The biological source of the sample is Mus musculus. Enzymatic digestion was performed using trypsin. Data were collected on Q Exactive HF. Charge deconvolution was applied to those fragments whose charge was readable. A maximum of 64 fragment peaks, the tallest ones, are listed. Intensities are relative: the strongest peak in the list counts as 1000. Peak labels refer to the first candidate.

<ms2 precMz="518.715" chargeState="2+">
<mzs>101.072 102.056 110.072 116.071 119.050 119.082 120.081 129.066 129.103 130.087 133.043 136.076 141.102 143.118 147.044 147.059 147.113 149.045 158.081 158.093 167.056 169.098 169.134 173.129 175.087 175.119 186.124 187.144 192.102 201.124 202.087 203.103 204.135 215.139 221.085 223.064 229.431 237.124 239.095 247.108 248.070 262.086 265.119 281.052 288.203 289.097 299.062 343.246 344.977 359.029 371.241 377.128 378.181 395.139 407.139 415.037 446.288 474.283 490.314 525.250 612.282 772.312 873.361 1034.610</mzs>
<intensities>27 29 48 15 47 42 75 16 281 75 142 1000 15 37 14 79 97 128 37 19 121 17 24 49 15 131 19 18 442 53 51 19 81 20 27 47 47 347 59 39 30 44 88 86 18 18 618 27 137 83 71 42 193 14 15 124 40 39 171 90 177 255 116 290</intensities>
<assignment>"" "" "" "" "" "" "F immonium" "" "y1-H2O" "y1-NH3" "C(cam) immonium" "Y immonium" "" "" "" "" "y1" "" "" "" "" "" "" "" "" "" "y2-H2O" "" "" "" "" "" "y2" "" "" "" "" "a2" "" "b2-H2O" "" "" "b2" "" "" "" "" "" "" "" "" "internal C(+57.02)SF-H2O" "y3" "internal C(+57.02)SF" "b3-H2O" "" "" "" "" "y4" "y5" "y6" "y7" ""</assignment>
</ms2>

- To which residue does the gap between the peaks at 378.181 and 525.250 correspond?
  The distance between the peaks is 147.069, which fits the residue mass of phenylalanine (F), 147.068.

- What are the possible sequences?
  1) YTC(+57.02)SFC(+71.04)GK (confidence 0.90)

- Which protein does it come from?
  Large ribosomal subunit protein eL43 (Rpl37a, P61514), residues 37 to 44.

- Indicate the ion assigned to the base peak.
  That peak, m/z 136.076, is Y immonium: the immonium ion of tyrosine.

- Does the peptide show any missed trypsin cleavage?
  None were missed.